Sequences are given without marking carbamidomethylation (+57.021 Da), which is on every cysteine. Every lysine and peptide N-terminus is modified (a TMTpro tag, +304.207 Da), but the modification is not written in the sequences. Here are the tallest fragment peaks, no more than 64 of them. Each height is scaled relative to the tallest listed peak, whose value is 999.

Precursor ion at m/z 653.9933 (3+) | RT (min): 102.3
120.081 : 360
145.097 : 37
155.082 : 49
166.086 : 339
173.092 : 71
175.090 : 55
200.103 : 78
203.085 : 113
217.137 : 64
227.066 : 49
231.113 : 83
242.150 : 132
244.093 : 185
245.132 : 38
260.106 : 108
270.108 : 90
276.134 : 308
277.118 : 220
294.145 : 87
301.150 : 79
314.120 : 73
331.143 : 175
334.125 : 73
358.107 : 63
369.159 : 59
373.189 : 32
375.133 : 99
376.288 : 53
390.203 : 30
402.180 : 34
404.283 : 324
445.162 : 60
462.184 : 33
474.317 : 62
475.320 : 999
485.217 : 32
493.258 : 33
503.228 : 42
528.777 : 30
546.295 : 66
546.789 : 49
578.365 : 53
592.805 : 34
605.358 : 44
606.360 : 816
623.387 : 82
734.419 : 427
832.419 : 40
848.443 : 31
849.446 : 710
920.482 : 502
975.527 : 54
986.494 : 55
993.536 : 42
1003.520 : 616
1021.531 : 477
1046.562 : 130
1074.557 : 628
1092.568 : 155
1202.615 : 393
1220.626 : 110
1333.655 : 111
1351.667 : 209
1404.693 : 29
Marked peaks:
120.081 → F immonium
145.097 → int. AT-CO
155.082 → int. AT-H2O
166.086 → y1
173.092 → int. AT
175.090 → int. AM-CO
200.103 → int. AQ
203.085 → int. AM
217.137 → int. ML-CO
242.150 → int. LQ
244.093 → int. QD
245.132 → int. ML
260.106 → int. MQ
276.134 → y2-H2O
277.118 → y2-NH3
294.145 → y2
301.150 → int. TAQ
331.143 → int. AMQ
334.125 → int. MAM
373.189 → int. MLQ
375.133 → int. MQD
376.288 → a1
390.203 → y3-NH3
402.180 → int. AQMA
404.283 → b1
462.184 → int. QMAM
475.320 → b2
578.365 → a3
606.360 → b3
734.419 → b4
832.419 → b5-NH3
849.446 → b5
920.482 → b6
993.536 → a7
1003.520 → b7-H2O
1021.531 → b7
1074.557 → b8-H2O
1092.568 → b8
1202.615 → b9-H2O
1220.626 → b9
1333.655 → b10-H2O
1351.667 → b10
1404.693 → b11-H2O
ID: VAMQDATAQMAMLQF
Match confidence: firm, 99%
Next best: none in contention
Modified residues: only the fixed ones | Chemical formula: C78[13C]7H139N19[15N]2O25S3 | Theoretical neutral mass: 1958.9589 Da | Precursor error: -0.4 ppm | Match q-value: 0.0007 | Protein match: Aconitate hydratase, mitochondrial (Aco2, Q9ER34) | Protein positions: 96-110 | Organism: Rattus norvegicus | Observed mass: 1958.958 Da | Order not shown by the fragments: A11-L13

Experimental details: Sample organism: Rattus norvegicus. Recorded for this sample: material: hippocampus; time: aged (70 weeks old at start); tmt mix: ethanol gavage and water gavage rats; fraction: 6. enzyme=trypsin. MS instrument: Q Exactive HF.